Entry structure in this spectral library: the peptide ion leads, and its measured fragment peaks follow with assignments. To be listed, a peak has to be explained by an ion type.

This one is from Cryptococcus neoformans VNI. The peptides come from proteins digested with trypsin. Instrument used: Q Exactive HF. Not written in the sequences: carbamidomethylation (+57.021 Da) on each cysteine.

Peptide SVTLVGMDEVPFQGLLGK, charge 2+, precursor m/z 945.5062
70.0656;25 (immonium P)
72.0814;48 (immonium V)
84.0813;30 (immonium K-NH3)
86.0968;107 (immonium L/I)
129.1019;58 (y1-H2O)
130.0864;24 (y1-NH3)
147.1125;76 (y1)
159.1125;68 (a2)
187.1076;139 (b2)
187.1433;54 (TL-CO internal)
197.1279;41 (VP internal)
204.1342;457 (y2)
213.1596;58 (LV internal)
215.1389;184 (TL internal)
270.1443;292 (b3-H2O)
288.1385;27 (VGM internal)
288.1549;486 (b3)
314.2061;117 (VTL internal)
317.2180;293 (y3)
373.2442;144 (a4)
383.2283;999 (b4-H2O)
401.2389;901 (b4)
430.3026;40 (y4)
472.3129;127 (a5)
482.2962;356 (b5-H2O)
487.3240;180 (y5)
500.3068;370 (b5)
539.3182;227 (b6-H2O)
543.2889;42 (PFQGL internal)
557.3283;110 (b6)
615.3821;70 (y6)
670.3553;31 (b7-H2O)
803.3882;42 (b8)
859.5010;322 (y8)
Confidence: secure, 99%

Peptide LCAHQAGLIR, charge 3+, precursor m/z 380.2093
86.0970;999 (immonium L/I)
175.1194;83 (y1)
337.1636;103 (AHQ internal)
397.7359;115 (y7²⁺)
458.3109;89 (y4)
513.2678;144 (y9²⁺)
657.4034;103 (y6)
Confidence: secure, 99%